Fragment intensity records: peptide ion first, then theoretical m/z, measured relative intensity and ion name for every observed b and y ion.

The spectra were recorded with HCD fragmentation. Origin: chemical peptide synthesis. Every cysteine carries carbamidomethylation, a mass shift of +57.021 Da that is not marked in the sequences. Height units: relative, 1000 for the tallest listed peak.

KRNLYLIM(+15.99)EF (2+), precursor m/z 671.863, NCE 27
166.086 : 100 = y1, 285.203 : 20 = b2, 295.129 : 90 = y2, 394.742 : 70 = b6++, 399.246 : 20 = b3, 442.164 : 470 = y3,
451.285 : 150 = b7++, 512.330 : 70 = b4, 524.802 : 370 = b8++, 555.248 : 100 = y4, 589.324 : 540 = b9++, 668.332 : 40 = y5,
675.394 : 260 = b5, 788.478 : 470 = b6, 901.562 : 1000 = b7, 1048.597 : 340 = b8, 1177.640 : 40 = b9, 1214.624 : 20 = y9

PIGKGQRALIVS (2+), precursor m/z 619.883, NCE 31
106.050 : 20 = y1, 205.118 : 150 = y2, 211.144 : 250 = b2, 268.166 : 80 = b3, 318.202 : 10 = y3, 396.261 : 60 = b4,
404.743 : 50 = b8++, 453.282 : 20 = b5, 461.285 : 490 = b9++, 486.303 : 20 = y9++, 514.814 : 140 = y10++, 517.827 : 1000 = b10++,
567.361 : 700 = b11++, 571.356 : 80 = y11++, 658.425 : 20 = y6, 737.442 : 10 = b7, 786.483 : 30 = y7, 808.479 : 20 = b8,
843.505 : 290 = y8, 921.563 : 150 = b9, 971.600 : 50 = y9, 1028.621 : 610 = y10, 1034.647 : 200 = b10, 1133.715 : 10 = b11,
1141.705 : 70 = y11

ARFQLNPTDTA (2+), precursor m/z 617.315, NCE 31
191.103 : 160 = y2, 228.146 : 20 = b2, 306.130 : 20 = y3, 308.682 : 10 = b5++, 365.703 : 50 = b6++, 375.214 : 10 = b3,
414.230 : 20 = b7++, 464.754 : 20 = b8++, 503.272 : 100 = b4, 504.230 : 170 = y5, 572.791 : 30 = b10++, 616.357 : 190 = b5,
618.273 : 10 = y6, 730.399 : 1000 = b6, 928.500 : 120 = b8, 1043.527 : 310 = b9

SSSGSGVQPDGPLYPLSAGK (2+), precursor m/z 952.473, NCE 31
147.113 : 20 = y1, 175.071 : 10 = b2, 204.134 : 80 = y2, 275.171 : 90 = y3, 319.125 : 10 = b4, 362.203 : 160 = y4,
406.157 : 20 = b5, 463.178 : 50 = b6, 475.287 : 20 = y5, 562.247 : 110 = b7, 572.340 : 1000 = y6, 607.824 : 40 = y12++,
690.305 : 70 = b8, 735.404 : 190 = y7, 848.488 : 10 = y8, 945.540 : 70 = y9, 1002.562 : 220 = y10, 1117.589 : 50 = y11,
1169.543 : 10 = b13, 1214.642 : 660 = y12, 1332.607 : 20 = b14, 1342.700 : 40 = y13, 1498.790 : 20 = y15

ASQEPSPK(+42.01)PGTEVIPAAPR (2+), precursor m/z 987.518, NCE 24
272.172 : 130 = y2, 287.135 : 20 = b3, 343.209 : 40 = y3, 414.246 : 10 = y4, 416.178 : 170 = b4, 511.299 : 620 = y5,
600.262 : 100 = b6, 624.383 : 70 = y6, 687.891 : 300 = y13++, 723.451 : 30 = y7, 731.407 : 20 = y14++, 779.933 : 1000 = y15++,
844.454 : 80 = y16++, 852.494 : 30 = y8, 867.421 : 280 = b8, 908.484 : 50 = y17++, 952.000 : 10 = y18++, 953.541 : 20 = y9,
1010.563 : 10 = y10, 1107.616 : 630 = y11, 1122.543 : 20 = b11, 1251.585 : 20 = b12, 1277.721 : 10 = y12, 1350.654 : 40 = b13,
1374.774 : 230 = y13, 1461.806 : 50 = y14, 1463.738 : 240 = b14, 1558.859 : 250 = y15, 1702.865 : 40 = b17

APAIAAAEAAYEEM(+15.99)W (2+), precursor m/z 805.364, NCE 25
169.097 : 90 = b2, 205.097 : 510 = y1, 240.134 : 210 = b3, 352.133 : 1000 = y2, 353.218 : 330 = b4, 424.255 : 300 = b5,
481.175 : 200 = y3, 495.293 : 330 = b6, 566.330 : 230 = b7, 610.218 : 80 = y4, 695.372 : 430 = b8, 766.409 : 540 = b9,
773.281 : 90 = y5, 837.446 : 680 = b10, 844.318 : 80 = y6, 915.355 : 60 = y7, 1000.510 : 320 = b11, 1044.398 : 30 = y8,
1115.435 : 30 = y9, 1129.552 : 260 = b12, 1186.472 : 20 = y10, 1257.509 : 30 = y11, 1258.595 : 190 = b13, 1405.630 : 90 = b14

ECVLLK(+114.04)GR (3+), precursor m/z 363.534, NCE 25
175.119 : 110 = y1, 232.140 : 880 = y2, 237.643 : 230 = y3++, 290.081 : 200 = b2, 294.185 : 490 = y4++, 350.727 : 270 = y5++,
389.149 : 310 = b3, 400.261 : 30 = y6++, 474.278 : 1000 = y3, 502.233 : 150 = b4, 587.362 : 620 = y4, 615.317 : 20 = b5,
700.446 : 170 = y5

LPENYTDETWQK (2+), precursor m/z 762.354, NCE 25
147.113 : 80 = y1, 211.144 : 80 = b2, 275.171 : 80 = y2, 340.187 : 80 = b3, 454.230 : 40 = b4, 461.251 : 40 = y3,
562.298 : 80 = y4, 617.293 : 40 = b5, 691.341 : 80 = y5, 705.812 : 1000 = y11++, 806.368 : 80 = y6, 833.368 : 40 = b7,
907.416 : 160 = y7, 1070.479 : 80 = y8, 1184.522 : 120 = y9, 1313.564 : 120 = y10

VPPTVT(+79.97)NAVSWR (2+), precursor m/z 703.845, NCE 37
175.119 : 900 = y1, 197.128 : 940 = b2, 361.198 : 200 = y2, 395.229 : 180 = b4, 448.230 : 440 = y3, 547.299 : 300 = y4,
618.336 : 390 = y5, 654.311 : 1000 = y11++, 732.379 : 890 = y6, 1210.562 : 380 = y10

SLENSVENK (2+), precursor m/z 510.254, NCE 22
147.113 : 30 = y1, 201.123 : 690 = b2, 261.156 : 110 = y2, 330.166 : 150 = b3, 390.198 : 120 = y3, 410.196 : 130 = y7++,
444.209 : 40 = b4, 466.738 : 80 = y8++, 489.267 : 90 = y4, 531.241 : 30 = b5, 576.299 : 130 = y5, 630.309 : 30 = b6,
690.342 : 390 = y6, 759.352 : 20 = b7, 819.384 : 1000 = y7

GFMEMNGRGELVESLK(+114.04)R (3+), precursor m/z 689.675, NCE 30
175.119 : 70 = y1, 205.097 : 160 = b2, 336.138 : 70 = b3, 417.257 : 50 = y2, 423.246 : 20 = y6++, 465.180 : 40 = b4,
530.341 : 60 = y3, 555.229 : 20 = b10++, 617.373 : 230 = y4, 650.870 : 20 = y10++, 679.381 : 130 = y11++, 736.402 : 390 = y12++,
746.416 : 430 = y5, 801.923 : 800 = y13++, 845.484 : 180 = y6, 866.444 : 1000 = y14++, 931.964 : 880 = y15++, 958.568 : 60 = y7,
1005.498 : 20 = y16++, 1109.450 : 110 = b10, 1144.632 : 30 = y9, 1222.534 : 80 = b11

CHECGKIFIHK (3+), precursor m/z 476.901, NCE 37
147.113 : 380 = y1, 272.666 : 10 = y4++, 284.172 : 670 = y2, 298.097 : 1000 = b2, 386.647 : 50 = b6++, 397.256 : 180 = y3,
427.139 : 490 = b3, 443.189 : 80 = b7++, 501.781 : 20 = y8++, 516.723 : 50 = b8++, 544.324 : 340 = y4, 566.303 : 30 = y9++,
587.170 : 120 = b4, 634.832 : 40 = y10++, 644.192 : 230 = b5, 657.408 : 180 = y5, 772.286 : 160 = b6, 842.525 : 30 = y7,
885.371 : 30 = b7, 1002.555 : 10 = y8, 1032.439 : 50 = b8, 1145.523 : 10 = b9